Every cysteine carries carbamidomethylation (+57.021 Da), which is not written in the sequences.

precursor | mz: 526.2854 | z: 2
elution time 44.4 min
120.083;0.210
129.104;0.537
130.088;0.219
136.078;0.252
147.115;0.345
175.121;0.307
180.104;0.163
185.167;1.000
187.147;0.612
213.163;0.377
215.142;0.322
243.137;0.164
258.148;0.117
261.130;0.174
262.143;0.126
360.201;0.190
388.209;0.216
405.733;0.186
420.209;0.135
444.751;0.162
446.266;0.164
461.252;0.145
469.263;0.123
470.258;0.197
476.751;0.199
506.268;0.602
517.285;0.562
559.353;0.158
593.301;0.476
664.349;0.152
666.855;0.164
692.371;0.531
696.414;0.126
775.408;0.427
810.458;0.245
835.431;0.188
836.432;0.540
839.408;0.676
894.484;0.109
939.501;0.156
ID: VLM[Oxidation]VSPFDK
P(correct): 0.99
PTMs: oxidation on M3; Formula: C48H78N10O14S; Intensity explained: 61%; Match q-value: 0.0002; Protein match: Ribosome-recycling factor (frr, A0AAW9K1A7); Residues: 64-72; Observed mass: 1050.556 Da; Residues whose order the peaks leave open: P6-F7
Matched peaks:
120.083;0.210 [imm. F]
129.104;0.537 [y1-H2O]
130.088;0.219 [y1-NH3]
136.078;0.252 [?]
147.115;0.345 [y1]
175.121;0.307 [?]
180.104;0.163 [?]
185.167;1.000 [a2]
187.147;0.612 [?]
213.163;0.377 [b2]
215.142;0.322 [?]
243.137;0.164 [?]
258.148;0.117 [?]
261.130;0.174 [internal-LM[Oxidation]]
262.143;0.126 [y2]
360.201;0.190 [b3]
388.209;0.216 [y7-CH4SO^2]
405.733;0.186 [?]
420.209;0.135 [y7^2]
444.751;0.162 [y8-CH4SO^2]
446.266;0.164 [?]
461.252;0.145 [?]
469.263;0.123 [?]
470.258;0.197 [?]
476.751;0.199 [y8^2]
506.268;0.602 [y4]
517.285;0.562 [precursor-H2O^2]
559.353;0.158 [?]
593.301;0.476 [y5]
664.349;0.152 [?]
666.855;0.164 [?]
692.371;0.531 [y6]
696.414;0.126 [?]
775.408;0.427 [y7-CH4SO]
810.458;0.245 [?]
835.431;0.188 [?]
836.432;0.540 [?]
839.408;0.676 [y7]
894.484;0.109 [?]
939.501;0.156 [?]

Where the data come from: Conditions of this sample: material: bacterial cells; medium: meat simulation medium; time: exponential growth phase. Enzyme: trypsin. Spectra from Q Exactive HF-X, fragmentation method HCD.